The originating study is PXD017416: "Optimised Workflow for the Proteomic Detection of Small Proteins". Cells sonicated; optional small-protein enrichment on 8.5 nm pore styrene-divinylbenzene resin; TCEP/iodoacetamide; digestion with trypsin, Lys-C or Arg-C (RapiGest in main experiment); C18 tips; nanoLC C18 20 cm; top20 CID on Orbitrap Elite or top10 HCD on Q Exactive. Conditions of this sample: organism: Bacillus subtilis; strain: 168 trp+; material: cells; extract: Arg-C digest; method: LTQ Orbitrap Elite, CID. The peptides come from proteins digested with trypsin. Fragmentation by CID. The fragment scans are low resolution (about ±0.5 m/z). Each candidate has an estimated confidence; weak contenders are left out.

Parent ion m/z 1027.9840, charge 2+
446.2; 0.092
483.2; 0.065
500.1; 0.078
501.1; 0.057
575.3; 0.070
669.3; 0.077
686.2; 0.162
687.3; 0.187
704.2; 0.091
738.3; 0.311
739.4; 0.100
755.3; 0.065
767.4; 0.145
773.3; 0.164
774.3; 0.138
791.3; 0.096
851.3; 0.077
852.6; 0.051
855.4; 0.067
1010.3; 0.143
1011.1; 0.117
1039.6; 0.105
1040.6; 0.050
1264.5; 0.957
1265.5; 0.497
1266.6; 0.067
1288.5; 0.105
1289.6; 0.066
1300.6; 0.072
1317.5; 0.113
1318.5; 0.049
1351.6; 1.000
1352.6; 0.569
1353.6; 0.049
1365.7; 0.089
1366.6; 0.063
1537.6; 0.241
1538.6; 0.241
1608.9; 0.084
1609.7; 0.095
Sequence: SGSNTAWSPQGMIYEGLTR (0.99)
Mods: none
Chemical formula: C88H135N25O30S
Theoretical neutral mass: 2053.9527 Da
Error: +0.3 ppm
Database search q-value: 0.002
Order not fixed by the main ion series: S1-N4, P9-Q10, G11-M12, G16-R19
Assignments:
446.2; 0.092 (y4)
483.2; 0.065 (?)
500.1; 0.078 (b6-H2O)
501.1; 0.057 (?)
575.3; 0.070 (y5)
669.3; 0.077 (?)
686.2; 0.162 (b7-H2O)
687.3; 0.187 (b7-NH3)
704.2; 0.091 (b7)
738.3; 0.311 (y6)
739.4; 0.100 (y6 13C)
755.3; 0.065 (?)
767.4; 0.145 (?)
773.3; 0.164 (b8-H2O)
774.3; 0.138 (?)
791.3; 0.096 (b8)
851.3; 0.077 (y7)
852.6; 0.051 (?)
855.4; 0.067 (y15 2+)
1010.3; 0.143 (?)
1011.1; 0.117 (?)
1039.6; 0.105 (y9)
1040.6; 0.050 (y9 13C)
1264.5; 0.957 (y11)
1265.5; 0.497 (y11 13C)
1266.6; 0.067 (?)
1288.5; 0.105 (?)
1289.6; 0.066 (?)
1300.6; 0.072 (b13-NH3)
1317.5; 0.113 (b13)
1318.5; 0.049 (b13 13C)
1351.6; 1.000 (y12)
1352.6; 0.569 (y12 13C)
1353.6; 0.049 (?)
1365.7; 0.089 (?)
1366.6; 0.063 (?)
1537.6; 0.241 (y13)
1538.6; 0.241 (y13 13C)
1608.9; 0.084 (y14)
1609.7; 0.095 (b15)